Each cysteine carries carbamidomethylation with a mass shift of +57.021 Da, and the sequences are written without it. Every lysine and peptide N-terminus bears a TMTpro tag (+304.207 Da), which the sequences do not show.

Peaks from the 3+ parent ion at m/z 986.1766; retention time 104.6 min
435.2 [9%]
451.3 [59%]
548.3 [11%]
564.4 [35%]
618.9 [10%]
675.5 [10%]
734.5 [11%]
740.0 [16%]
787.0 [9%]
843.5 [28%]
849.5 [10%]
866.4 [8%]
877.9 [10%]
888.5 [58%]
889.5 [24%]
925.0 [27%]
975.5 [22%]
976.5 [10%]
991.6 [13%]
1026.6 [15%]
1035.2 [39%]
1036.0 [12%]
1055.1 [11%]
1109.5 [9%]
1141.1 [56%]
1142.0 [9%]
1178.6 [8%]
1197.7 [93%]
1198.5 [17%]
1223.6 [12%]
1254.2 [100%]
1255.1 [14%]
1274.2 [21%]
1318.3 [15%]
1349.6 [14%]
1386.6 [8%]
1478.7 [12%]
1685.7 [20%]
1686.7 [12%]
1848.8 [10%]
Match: GPN[+0.9840]EYIQEIEFENLSPGSVIIFR - leaning
Precursor neutral mass: 2955.508 Da
Identified fragments:
ion	m/z
y3	435.2
y4	548.3
b8++	618.9
b9++	675.5
y6	734.5
y13++	740.0
b5	866.4
b12++	877.9
y8	888.5
y8 iso1	889.5
y9	975.5
y9 iso1	976.5
b14++	991.6
b15++	1035.2
b21++	1318.3
b9	1349.6
b10 or y13	1478.7

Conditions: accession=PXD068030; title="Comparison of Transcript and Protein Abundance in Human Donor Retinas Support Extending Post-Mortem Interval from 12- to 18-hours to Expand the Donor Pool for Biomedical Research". Organism: Homo sapiens. The sample: material: retina (macular punch inferior to fovea); mixed in multiplex: post-mortem interval 12 h and 18 h, 7 donors; fraction: high pH fraction 24% acetonitrile. Protease used: trypsin. Mass spectrometer: Orbitrap Eclipse. Fragmentation method: CID. Fragments were measured at unit resolution, so match them within 0.5 m/z.